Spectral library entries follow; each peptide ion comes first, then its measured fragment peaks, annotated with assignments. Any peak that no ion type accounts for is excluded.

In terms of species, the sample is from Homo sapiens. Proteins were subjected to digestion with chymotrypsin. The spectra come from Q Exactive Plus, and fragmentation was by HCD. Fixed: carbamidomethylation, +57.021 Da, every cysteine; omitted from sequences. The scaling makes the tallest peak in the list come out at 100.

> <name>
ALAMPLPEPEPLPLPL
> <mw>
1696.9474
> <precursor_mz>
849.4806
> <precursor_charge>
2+
# m/z (Th), rel. int., Annotation
185.1281, 4, b2
211.1436, 7, y2-18
227.1022, 6, int. PE
229.1542, 100, y2
256.1650, 12, b3
308.1959, 2, int. PLP
324.1545, 2, int. PEP
324.2267, 1, y3-18
359.2101, 2, a4
387.2055, 3, b4
421.2801, 3, y4-18
437.2386, 12, int. PLPE
439.2905, 5, y4
453.1969, 5, int. PEPE
484.2589, 2, b5
597.3431, 4, b6
647.3755, 5, int. PEPLPL
649.4280, 2, y6
663.3337, 11, int. PLPEPE
823.4352, 3, b8
875.5204, 2, y8
1049.5323, 4, b10
1083.6074, 4, y10-18
1101.6172, 3, y10
1259.6694, 5, b12
1469.8079, 3, b14
$$$$
Estimated probability: 0.99

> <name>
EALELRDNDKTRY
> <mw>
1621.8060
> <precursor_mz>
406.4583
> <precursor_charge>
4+
# m/z (Th), rel. int., Annotation
102.0551, 33, a1
136.0755, 36, imm. Y
394.2068, 49, y9(3+)
398.6997, 27, y6(2+)
437.2202, 100, y10(3+)
439.2280, 70, y3
474.9147, 82, y11(3+)
567.3232, 25, y4
590.8061, 76, y9(2+)
646.3186, 24, y10-18(2+)
646.8212, 25, y10-18(2+) isotope
655.3270, 96, y10(2+)
$$$$
Estimated probability: 0.99

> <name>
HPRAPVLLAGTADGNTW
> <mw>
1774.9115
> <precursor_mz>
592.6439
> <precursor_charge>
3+
# m/z (Th), rel. int., Annotation
110.0714, 100, imm. H
159.0916, 48, imm. W
205.0967, 79, y1
235.1183, 16, b2
306.1447, 34, y2
329.6927, 19, b6(2+)
386.2349, 47, b7(2+)
442.7765, 59, b8(2+)
478.2968, 38, b9(2+)
506.8052, 22, b10(2+)
548.3264, 26, b11-18(2+)
641.3453, 19, b6-17
650.3572, 21, b13(2+)
658.3802, 29, b6
735.8940, 25, b15(2+)
771.4639, 45, b7
884.5391, 21, b8
$$$$
Estimated probability: 0.99

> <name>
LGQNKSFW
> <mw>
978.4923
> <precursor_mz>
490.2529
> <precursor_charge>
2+
# m/z (Th), rel. int., Annotation
101.0712, 32, imm. Q
120.0808, 59, imm. F
143.1177, 30, a2
159.0914, 44, imm. W
171.1125, 38, b2
186.0868, 18, int. GQ
205.0970, 100, y1
243.1456, 32, int. NK
299.1710, 11, b3
300.1289, 9, int. GQN
352.1645, 14, y2
428.2244, 14, int. GQNK
477.2420, 11, int. NKSF
567.2912, 14, y4
628.3446, 11, b6
681.3344, 30, y5
775.4068, 21, b7
792.3645, 12, y6-17
849.3877, 13, y7-17
866.4127, 51, y7
$$$$
Estimated probability: 0.99